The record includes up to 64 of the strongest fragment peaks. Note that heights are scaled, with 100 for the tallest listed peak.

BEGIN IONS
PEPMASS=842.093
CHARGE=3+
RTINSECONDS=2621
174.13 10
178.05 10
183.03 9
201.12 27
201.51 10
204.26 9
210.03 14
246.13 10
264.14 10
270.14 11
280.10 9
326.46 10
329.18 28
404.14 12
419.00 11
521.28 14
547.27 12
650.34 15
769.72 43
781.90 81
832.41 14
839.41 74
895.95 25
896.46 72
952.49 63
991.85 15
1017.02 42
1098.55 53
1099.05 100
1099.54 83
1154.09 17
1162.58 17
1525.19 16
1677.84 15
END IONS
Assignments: y(4) (521.28) | y(5) (650.34) | y(14)++ (781.90) | y(15) (1677.84) | y(15)++ (839.41) | y(16)++ (895.95) | y(17)++ (952.49) | y(18)++ (1017.02) | y(19)++ (1098.55) | b(2) (201.12) | b(3) (329.18) | b(10) (1162.58) | y(19)++ 13C (1099.05)
Match: SIQYELIDISVGGEVRDEMRSK (good)
Modified residues: none
Molecular formula: C107H178N30O38S
Explained intensity: 58%
Bond coverage: 10 of 21
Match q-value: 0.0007
Protein match: SH3 domain-binding glutamic acid-rich-like protein 3 (SH3L3, B5X4J6)
Position in protein: 31-52
Protein's organism: Salmo salar
Measured neutral mass: 2523.257 Da
Order not fixed by the main ion series: S1-I2, I9-S10, V11-D17, M19-K22

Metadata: Sample from Salmo salar. The proteins underwent trypsin digestion. Fragmentation: HCD; instrument: Q Exactive.